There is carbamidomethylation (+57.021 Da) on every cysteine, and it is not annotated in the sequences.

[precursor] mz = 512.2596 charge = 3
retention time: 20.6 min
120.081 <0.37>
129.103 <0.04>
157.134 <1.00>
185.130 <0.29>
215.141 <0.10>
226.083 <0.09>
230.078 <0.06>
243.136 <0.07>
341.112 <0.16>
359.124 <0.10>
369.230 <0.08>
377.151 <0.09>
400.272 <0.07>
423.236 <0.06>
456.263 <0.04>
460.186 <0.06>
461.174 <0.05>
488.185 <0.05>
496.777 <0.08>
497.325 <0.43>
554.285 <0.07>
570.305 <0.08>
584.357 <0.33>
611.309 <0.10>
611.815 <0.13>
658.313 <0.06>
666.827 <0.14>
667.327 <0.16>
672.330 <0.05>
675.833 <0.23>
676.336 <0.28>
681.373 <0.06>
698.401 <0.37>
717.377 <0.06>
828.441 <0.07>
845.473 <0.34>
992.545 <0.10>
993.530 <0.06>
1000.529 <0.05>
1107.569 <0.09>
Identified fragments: 120.081 is imm. F; 129.103 is y(1)-H2O; 157.134 is a(2); 185.130 is b(2); 215.141 is internal LE-CO; 230.078 is internal ND; 243.136 is internal LE; 341.112 is internal END-H2O; 359.124 is internal END; 377.151 is internal NDF; 400.272 is y(3); 423.236 is y(7)²⁺; 496.777 is y(8)²⁺; 497.325 is y(4); 554.285 is y(9)²⁺; 584.357 is y(5); 611.309 is y(10)²⁺; 611.815 is y(10)²⁺ M+1; 666.827 is y(11)-H2O²⁺; 667.327 is y(11)-NH3²⁺; 675.833 is y(11)²⁺; 676.336 is y(11)²⁺ M+1; 681.373 is y(6)-NH3; 698.401 is y(6); 828.441 is y(7)-NH3; 845.473 is y(7); 992.545 is y(8); 1107.569 is y(9)
Putative IDs: {"ALENDFFNSPPRK": 0.99}
Mods: none
Elemental formula: C69H103N19O21
Error: -0.4 ppm
Measured neutral mass: 1533.757 Da
Order taken from the database: A1-L2, P11-K13

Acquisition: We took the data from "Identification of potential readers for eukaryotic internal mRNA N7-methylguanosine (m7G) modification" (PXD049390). The sample analysed here came from Homo sapiens. Recorded for this sample: strain: HepG2; material: cell lysate; extract: biotinylated RNA probe streptavidin pull-down; fraction: gel band 04. The digest was prepared with trypsin. Spectrometer: Orbitrap Fusion Lumos.